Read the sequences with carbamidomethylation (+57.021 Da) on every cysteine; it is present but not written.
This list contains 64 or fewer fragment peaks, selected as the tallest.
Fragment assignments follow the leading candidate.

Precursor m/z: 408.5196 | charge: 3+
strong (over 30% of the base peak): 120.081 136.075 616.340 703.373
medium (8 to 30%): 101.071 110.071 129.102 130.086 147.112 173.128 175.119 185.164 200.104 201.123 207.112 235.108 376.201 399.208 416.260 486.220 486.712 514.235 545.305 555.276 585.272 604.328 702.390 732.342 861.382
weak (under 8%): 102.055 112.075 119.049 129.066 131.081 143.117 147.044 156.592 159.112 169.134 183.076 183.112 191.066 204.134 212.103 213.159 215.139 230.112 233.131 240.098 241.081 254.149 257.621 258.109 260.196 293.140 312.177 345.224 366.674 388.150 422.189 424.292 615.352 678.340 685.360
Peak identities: 175.119 [y1], 312.177 [y2], 156.592 [y2 2+], 399.208 [y3], 514.235 [y4], 257.621 [y4 2+], 585.272 [y5], 293.140 [y5 2+], 732.342 [y6], 366.674 [y6 2+], 861.382 [y7], 235.108 [b2], 422.189 [y7-H2O 2+], 486.220 [y8-H2O 2+], 486.712 [y8-NH3 2+], 207.112 [a2], 200.104 [internal-AQ], 230.112 [internal-QE-CO], 240.098 [internal-QE-H2O], 258.109 [internal-QE], 101.071 [imm. Q], 102.055 [imm. E], 110.071 [imm. H], 120.081 [imm. F], 136.075 [imm. Y]
Possible sequences:
1. YAQEFADSHR	0.99
PTMs: none
Calculated mass: 1222.5367 Da
Precursor mass error: +0.2 ppm
Explained intensity: 50%
Bond coverage: 8 of 9
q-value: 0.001
Species: Dictyostelium discoideum

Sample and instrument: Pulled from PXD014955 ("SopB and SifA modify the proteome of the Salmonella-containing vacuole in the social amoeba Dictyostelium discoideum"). Species listed for the study: Dictyostelium discoideum and Salmonella enterica subsp. enterica serovar Typhimurium str. 14028S. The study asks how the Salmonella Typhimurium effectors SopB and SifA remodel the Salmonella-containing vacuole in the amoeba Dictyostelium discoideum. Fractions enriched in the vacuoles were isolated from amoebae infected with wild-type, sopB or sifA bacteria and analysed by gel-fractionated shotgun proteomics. Vacuole-enriched fractions run on NuPAGE 4-12% gel, each lane cut into 10 slices, reduced, alkylated, in-gel trypsin digestion, C18 desalting; nano-LC (EASY-nLC 1000, 15 cm C18, 30 min gradient) on Q Exactive Plus, DDA top-10 HCD. Sample details: fraction: gel slice 7. The proteins were cleaved with trypsin. Ion dissociation was performed by HCD.